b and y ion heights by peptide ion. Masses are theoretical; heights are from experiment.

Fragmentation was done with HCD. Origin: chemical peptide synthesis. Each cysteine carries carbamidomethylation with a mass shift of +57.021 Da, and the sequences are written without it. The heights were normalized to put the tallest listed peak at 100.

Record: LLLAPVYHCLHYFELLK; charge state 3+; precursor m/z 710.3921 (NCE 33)
147.113  19 "y1"
187.144  5 "y3²⁺"
227.175  100 "b2"
260.197  17 "y2"
340.259  29 "b3"
373.281  12 "y3"
411.297  7 "b4"
680.348  14 "y10²⁺"
761.879  33 "y11²⁺"
811.413  10 "y12²⁺"
812.455  10 "y6"
859.940  77 "y13²⁺"
895.458  14 "y14²⁺"
952.000  12 "y15²⁺"
1222.629  20 "y9"
1359.688  17 "y10"
1522.751  9 "y11"

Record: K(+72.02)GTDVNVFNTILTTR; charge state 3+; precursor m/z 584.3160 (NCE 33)
175.119  27 "y1"
258.145  15 "b2"
276.167  7 "y2"
287.148  3 "b5²⁺"
344.169  3 "b6²⁺"
359.193  8 "b3"
377.214  25 "y3"
393.703  5 "b7²⁺"
474.219  30 "b4"
490.298  100 "y4"
573.288  20 "b5"
574.783  3 "b10²⁺"
603.382  32 "y5"
687.331  47 "b6"
704.430  43 "y6"
786.399  32 "b7"
818.473  75 "y7"
933.468  4 "b8"
965.541  32 "y8"
1064.610  4 "y9"

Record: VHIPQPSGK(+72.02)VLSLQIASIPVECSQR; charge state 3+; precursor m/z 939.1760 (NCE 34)
175.119  100 "y1"
237.135  29 "b2"
303.178  24 "y2"
350.219  58 "b3"
390.210  9 "y3"
508.780  23 "b9²⁺"
558.314  18 "b10²⁺"
575.330  11 "b5"
658.372  17 "b12²⁺"
778.943  16 "b14²⁺"
1016.552  25 "b9"
1115.621  45 "b10"
1185.128  78 "y21²⁺"
1228.705  33 "b11"
1315.737  15 "b12"
1556.880  12 "b14"

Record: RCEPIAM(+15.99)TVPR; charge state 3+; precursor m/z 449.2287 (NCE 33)
136.589  1 "y2²⁺"
175.119  33 "y1"
223.594  1 "b3²⁺"
272.172  78 "y2"
310.165  2 "y5²⁺"
371.240  32 "y3"
472.288  100 "y4"
619.323  30 "y5"
690.360  46 "y6"
803.444  2 "y7"